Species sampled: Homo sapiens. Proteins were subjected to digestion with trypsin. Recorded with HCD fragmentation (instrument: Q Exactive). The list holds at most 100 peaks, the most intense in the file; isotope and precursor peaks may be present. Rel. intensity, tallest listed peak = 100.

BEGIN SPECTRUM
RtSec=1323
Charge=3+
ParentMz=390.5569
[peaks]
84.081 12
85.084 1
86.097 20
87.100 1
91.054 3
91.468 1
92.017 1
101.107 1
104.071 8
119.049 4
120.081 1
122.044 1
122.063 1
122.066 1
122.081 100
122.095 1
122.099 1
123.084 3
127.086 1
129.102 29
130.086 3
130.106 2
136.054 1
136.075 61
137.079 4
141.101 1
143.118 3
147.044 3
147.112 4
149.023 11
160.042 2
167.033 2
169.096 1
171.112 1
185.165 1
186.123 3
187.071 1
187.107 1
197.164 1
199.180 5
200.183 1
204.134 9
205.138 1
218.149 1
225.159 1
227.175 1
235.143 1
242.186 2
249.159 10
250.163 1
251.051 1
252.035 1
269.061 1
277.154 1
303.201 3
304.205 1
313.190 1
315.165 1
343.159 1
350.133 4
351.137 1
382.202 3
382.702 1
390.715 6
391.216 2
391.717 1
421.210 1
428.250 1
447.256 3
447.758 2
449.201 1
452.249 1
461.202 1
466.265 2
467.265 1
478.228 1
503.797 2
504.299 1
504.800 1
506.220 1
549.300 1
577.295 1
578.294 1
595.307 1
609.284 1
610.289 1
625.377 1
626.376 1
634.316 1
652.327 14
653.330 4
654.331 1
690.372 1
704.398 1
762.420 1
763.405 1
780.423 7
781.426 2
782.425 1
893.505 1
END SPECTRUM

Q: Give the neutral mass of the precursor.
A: 1168.649 Da, i.e. (m/z − 1.00728) × 3.

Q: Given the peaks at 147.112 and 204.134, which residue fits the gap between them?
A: The gap amounts to 57.022; the matching residue is glycine (G) at residue mass 57.021.

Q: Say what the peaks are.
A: y1 +K = 147.112 | y2 +G = 204.134 | y3 +V = 303.201 | y4 +Y = 466.265 | y5 +E = 595.307 | y6 +G = 652.327 | y7 +K = 780.423 | y8 +L = 893.505 | y8(2+) = 447.256 | y9(2+) +L = 503.797 | b2 +YL = 277.154 | b6 = 704.398 | y1-18 = 129.102 | y1-17 = 130.086 | y2-18 = 186.123 | y2-17 = 187.107 | y5-18 = 577.295 | y6-18 = 634.316 | y7-17(2+) = 382.202 | a2 = 249.159 | internal GE = 187.071 | internal LL-28 = 199.180 | internal LL = 227.175 | internal LK = 242.186 | internal KGE = 315.165 | internal GEY = 350.133 | internal LKGE = 428.250 | internal GEYV = 449.201 | internal KGEY = 478.228 | imm(K-17) = 84.081 | imm(L/I) = 86.097 | imm(K) = 101.107 | imm(Y) = 136.075 | imm(K-17) M+1 = 85.084 | imm(L/I) M+1 = 87.100 | y1-18 M+1 = 130.106 | imm(Y) M+1 = 137.079 | internal LL-28 M+1 = 200.183 | y2 M+1 = 205.138 | a2 M+1 = 250.163 | y3 M+1 = 304.205 | internal GEY M+1 = 351.137 | y7-17(2+) M+1 = 382.702 | y8(2+) M+1 = 447.758 | y4 M+1 = 467.265 | y9(2+) M+1 = 504.299 | y9(2+) M+2 = 504.800 | y5-18 M+1 = 578.294 | y6 M+1 = 653.330 | y6 M+2 = 654.331 | y7 M+1 = 781.426 | y7 M+2 = 782.425

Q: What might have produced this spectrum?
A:
1) YLLKGEYVGK	0.99

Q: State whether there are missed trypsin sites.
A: Missed cleavage count: 1; located after K4.

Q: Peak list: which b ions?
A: b2 and b6.

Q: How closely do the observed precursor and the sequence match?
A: Calculated m/z: 390.5570; error: -0.3 ppm.